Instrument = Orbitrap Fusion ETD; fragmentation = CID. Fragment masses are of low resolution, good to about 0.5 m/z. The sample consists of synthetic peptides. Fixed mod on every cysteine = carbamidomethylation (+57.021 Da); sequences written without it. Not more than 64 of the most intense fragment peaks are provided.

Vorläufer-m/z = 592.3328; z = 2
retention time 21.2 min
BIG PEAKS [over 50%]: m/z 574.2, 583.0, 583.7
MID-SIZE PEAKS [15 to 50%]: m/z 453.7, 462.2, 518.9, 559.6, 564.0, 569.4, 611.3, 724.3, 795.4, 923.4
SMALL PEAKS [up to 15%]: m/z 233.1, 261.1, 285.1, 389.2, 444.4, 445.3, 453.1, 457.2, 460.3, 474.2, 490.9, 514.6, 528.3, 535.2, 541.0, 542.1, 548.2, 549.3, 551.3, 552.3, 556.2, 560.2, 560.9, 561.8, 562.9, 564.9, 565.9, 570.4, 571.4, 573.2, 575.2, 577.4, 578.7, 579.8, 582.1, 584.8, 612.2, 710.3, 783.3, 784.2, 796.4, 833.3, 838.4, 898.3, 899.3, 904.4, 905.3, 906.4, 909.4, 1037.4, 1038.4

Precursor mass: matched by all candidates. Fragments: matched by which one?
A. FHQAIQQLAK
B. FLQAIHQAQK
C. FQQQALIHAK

(B)
Matched b and y fragment ions: 4 for A, 15 for B and 2 for C.

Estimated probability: 0.99
Marked peaks: 233.1 -> a2; 261.1 -> b2; 389.2 -> b3; 457.2 -> y4-NH3; 460.3 -> b4; 462.2 -> y8^2+; 474.2 -> y4; 518.9 -> y9^2+; 556.2 -> b5-NH3; 573.2 -> b5; 583.0 -> prec-H2O^2+; 611.3 -> y5; 612.2 -> y5 isotope; 710.3 -> b6; 724.3 -> y6; 795.4 -> y7; 796.4 -> y7 isotope; 838.4 -> b7; 909.4 -> b8; 923.4 -> y8; 1037.4 -> b9; 1038.4 -> b9 isotope